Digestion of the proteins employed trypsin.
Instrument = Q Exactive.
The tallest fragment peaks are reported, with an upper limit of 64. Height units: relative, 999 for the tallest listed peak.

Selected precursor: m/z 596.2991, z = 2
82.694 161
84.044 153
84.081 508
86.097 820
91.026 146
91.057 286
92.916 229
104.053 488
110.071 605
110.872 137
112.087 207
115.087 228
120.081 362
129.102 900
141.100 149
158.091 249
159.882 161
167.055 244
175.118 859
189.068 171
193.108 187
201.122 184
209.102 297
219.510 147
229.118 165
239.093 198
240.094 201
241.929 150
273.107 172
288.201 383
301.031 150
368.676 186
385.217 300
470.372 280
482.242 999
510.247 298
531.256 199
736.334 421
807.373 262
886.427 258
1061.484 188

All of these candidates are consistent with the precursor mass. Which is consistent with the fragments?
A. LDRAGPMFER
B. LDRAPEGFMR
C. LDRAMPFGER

B, peptide LDRAPEGFMR.

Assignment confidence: firm
Peak identities: 175.118 y1, 510.247 y4, 736.334 y6, 368.676 y6 2+, 807.373 y7, 482.242 y8 2+, 229.118 b2, 385.217 b3, 886.427 b8, 158.091 y1-NH3, 1061.484 y9-NH3, 201.122 a2, 84.044 E-H2O immonium, 86.097 L/I immonium, 104.053 M immonium, 112.087 R-NH3 immonium, 120.081 F immonium